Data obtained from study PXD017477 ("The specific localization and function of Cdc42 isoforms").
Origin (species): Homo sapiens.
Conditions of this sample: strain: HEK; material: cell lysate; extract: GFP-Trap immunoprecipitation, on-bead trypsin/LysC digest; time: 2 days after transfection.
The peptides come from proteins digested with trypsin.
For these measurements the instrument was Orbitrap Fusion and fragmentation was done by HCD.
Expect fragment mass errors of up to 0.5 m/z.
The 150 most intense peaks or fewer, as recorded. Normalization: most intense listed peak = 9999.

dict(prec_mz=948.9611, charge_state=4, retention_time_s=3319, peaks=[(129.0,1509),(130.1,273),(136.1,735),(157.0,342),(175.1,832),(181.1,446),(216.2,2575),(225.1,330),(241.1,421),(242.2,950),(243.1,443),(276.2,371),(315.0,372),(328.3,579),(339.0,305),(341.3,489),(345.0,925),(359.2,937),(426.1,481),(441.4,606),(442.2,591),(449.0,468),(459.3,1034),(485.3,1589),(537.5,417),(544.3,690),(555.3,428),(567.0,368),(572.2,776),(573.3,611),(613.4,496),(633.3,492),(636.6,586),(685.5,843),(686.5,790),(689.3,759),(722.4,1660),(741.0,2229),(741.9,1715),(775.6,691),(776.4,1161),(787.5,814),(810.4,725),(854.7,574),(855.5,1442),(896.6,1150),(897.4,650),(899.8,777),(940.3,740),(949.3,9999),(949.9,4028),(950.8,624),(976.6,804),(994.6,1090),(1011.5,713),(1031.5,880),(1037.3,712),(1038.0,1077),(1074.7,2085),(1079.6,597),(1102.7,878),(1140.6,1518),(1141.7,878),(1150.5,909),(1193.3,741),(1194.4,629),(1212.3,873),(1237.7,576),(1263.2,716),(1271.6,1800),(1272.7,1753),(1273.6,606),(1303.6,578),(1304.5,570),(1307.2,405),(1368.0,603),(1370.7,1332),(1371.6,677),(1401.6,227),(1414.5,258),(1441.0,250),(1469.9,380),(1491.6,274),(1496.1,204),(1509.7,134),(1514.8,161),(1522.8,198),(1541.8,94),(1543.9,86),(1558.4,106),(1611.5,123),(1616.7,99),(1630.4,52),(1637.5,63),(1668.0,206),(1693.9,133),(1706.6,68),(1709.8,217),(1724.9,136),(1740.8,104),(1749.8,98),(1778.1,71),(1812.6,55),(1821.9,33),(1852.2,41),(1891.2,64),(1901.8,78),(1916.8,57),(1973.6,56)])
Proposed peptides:
1) SQENILQGFSTSHKEGVNQPAAVVMEDSSPHEALR, probability 99%
Bonds covered: 16 of 34
Protein match: Leucine zipper protein 1 (LUZP1, Q86V48)
Position in protein: 611-645
Measured neutral mass: 3791.815 Da
Peak identities:
- 175.1: y1
- 216.2: b2
- 341.3: y3-H2O
- 359.2: y3
- 449.0: y8(2+)
- 459.3: b4
- 555.3: b5-NH3
- 572.2: b5
- 613.4: y17(3+)
- 636.6: y11(2+)
- 685.5: b6
- 722.4: y6
- 775.6: b22(3+)
- 896.6: y8
- 897.4: y8 13C
- 1011.5: y9
- 1074.7: y30(3+)
- 1102.7: b31(3+)
- 1140.6: y10
- 1141.7: y10 13C
- 1150.5: y32(3+)
- 1193.3: y33(3+)
- 1212.3: b23(2+)
- 1271.6: y11
- 1272.7: y11 13C
- 1370.7: y12
- 1371.6: y12 13C
- 1469.9: y13
- 1522.8: y14-H2O
- 1611.5: y30(2+)
- 1668.0: y31(2+)
- 1724.9: y32(2+)